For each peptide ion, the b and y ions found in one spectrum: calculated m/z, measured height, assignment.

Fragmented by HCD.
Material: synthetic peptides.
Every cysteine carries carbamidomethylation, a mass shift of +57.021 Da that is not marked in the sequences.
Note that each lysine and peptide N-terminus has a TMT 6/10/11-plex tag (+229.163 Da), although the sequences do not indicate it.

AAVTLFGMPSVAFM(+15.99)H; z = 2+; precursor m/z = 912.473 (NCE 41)
156.077:100 y1
301.207:27 b1
303.112:15 y2
372.244:52 b2
450.181:5 y3
471.313:52 b3
521.218:3 y4
572.361:64 b4
685.445:50 b5
832.513:25 b6
889.534:71 b7
1020.575:24 b8
1204.660:2 b10

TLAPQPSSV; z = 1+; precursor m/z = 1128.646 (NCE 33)
205.118:1 y2
292.150:2 y3
331.218:17 b1
389.203:40 y4
444.302:45 b2
515.339:100 b3
517.262:2 y5
612.392:5 b4
614.314:19 y6
685.352:5 y7
740.450:45 b5
924.535:4 b7
1011.567:3 b8

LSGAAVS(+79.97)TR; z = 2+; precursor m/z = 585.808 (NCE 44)
175.119:93 y1
276.167:35 y2
343.254:41 b1
430.286:19 b2
487.308:40 b3
558.345:100 b4
629.382:84 b5
728.450:7 b6

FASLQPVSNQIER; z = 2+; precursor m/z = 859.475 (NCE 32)
175.119:41 y1
304.162:5 y2
377.239:49 b1
417.246:4 y3
448.276:38 b2
535.308:44 b3
545.304:4 y4
648.392:40 b4
659.347:5 y5
746.379:11 y6
776.450:100 b5
845.448:4 y7
873.503:3 b6
942.500:87 y8
972.572:15 b7
1059.604:5 b8
1070.559:26 y9
1173.646:4 b9
1183.643:15 y10
1270.675:27 y11
1301.705:5 b10
1341.712:34 y12
1414.789:2 b11
1543.832:11 b12

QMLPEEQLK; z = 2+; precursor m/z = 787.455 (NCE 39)
358.229:100 b1
376.276:45 y1
486.782:1 y6²⁺
489.269:100 b2
489.360:19 y2
602.353:51 b3
617.418:14 y3
746.461:12 y4
828.449:6 b5
875.504:4 y5
957.491:5 b6
972.556:40 y6
1198.634:2 b8
1216.681:4 y8

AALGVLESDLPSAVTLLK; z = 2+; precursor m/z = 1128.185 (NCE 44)
301.207:61 b1
372.244:88 b2
376.276:42 y1
485.328:49 b3
489.360:26 y2
542.350:100 b4
602.444:14 y3
641.418:62 b5
703.492:19 y4
754.502:29 b6
802.560:5 y5
873.597:3 y6
883.545:17 b7
960.629:2 y7
970.577:6 b8
1057.682:12 y8
1085.604:56 b9
1198.688:12 b10
1372.825:1 y11
1382.773:1 b12

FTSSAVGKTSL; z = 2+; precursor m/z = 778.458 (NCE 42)
132.102:2 y1
219.134:5 y2
377.239:100 b1
478.286:42 b2
565.318:34 b3
618.871:21 b8²⁺
652.350:69 b4
669.395:6 b9²⁺
677.440:18 y4
712.911:5 b10²⁺
723.387:81 b5
734.461:60 y5
822.456:40 b6
833.529:23 y6
879.477:17 b7
904.567:15 y7
991.599:12 y8
1078.631:17 y9
1179.678:18 y10
1337.783:2 b9